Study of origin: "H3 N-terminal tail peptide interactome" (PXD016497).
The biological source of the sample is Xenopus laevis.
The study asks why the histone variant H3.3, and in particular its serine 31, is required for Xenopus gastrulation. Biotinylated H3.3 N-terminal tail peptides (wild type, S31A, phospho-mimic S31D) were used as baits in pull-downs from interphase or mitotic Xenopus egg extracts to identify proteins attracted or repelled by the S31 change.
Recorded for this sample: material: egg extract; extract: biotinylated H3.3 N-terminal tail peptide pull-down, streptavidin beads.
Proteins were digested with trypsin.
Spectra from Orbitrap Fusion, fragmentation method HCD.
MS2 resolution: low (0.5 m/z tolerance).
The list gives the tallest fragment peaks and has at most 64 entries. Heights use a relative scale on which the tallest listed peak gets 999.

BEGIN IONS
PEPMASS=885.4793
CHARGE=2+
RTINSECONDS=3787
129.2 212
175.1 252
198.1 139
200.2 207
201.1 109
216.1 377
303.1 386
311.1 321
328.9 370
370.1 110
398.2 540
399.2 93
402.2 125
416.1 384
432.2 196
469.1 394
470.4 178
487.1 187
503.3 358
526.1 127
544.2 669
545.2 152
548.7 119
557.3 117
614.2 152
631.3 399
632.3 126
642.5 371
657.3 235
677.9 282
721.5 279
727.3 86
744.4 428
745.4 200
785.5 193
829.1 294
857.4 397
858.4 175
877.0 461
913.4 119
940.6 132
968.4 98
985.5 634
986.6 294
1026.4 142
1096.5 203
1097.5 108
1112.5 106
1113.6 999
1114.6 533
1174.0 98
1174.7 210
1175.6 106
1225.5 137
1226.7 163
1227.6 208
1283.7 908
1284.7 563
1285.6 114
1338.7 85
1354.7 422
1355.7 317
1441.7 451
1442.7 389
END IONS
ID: (ac)-ASQSAGIQQLLQAEKR (0.99)
Chemical formula: C74H128N24O26
Monoisotopic mass: 1768.9432 Da
Error: +0.5 ppm
Observed mass: 1768.944 Da
Ion assignments:
175.1  y1
303.1  y2
311.1  b3-H2O
398.2  b4-H2O
416.1  b4
432.2  y3
469.1  b5-H2O
487.1  b5
503.3  y4
526.1  b6-H2O
544.2  b6
545.2  b6 iso1
557.3  y9^2+
614.2  y5-NH3
631.3  y5
632.3  y5 iso1
642.5  y11^2+
657.3  b7
677.9  y12^2+
721.5  y13^2+
727.3  y6-NH3
744.4  y6
745.4  y6 iso1
785.5  y14^2+ or b8
829.1  y15^2+
857.4  y7
858.4  y7 iso1
913.4  b9
968.4  y8-NH3
985.5  y8
986.6  y8 iso1
1026.4  b10
1096.5  y9-NH3
1097.5  y9-NH3 iso1
1113.6  y9
1114.6  y9 iso1
1226.7  y10
1283.7  y11
1284.7  y11 iso1
1338.7  b13
1354.7  y12
1355.7  y12 iso1
1441.7  y13
1442.7  y13 iso1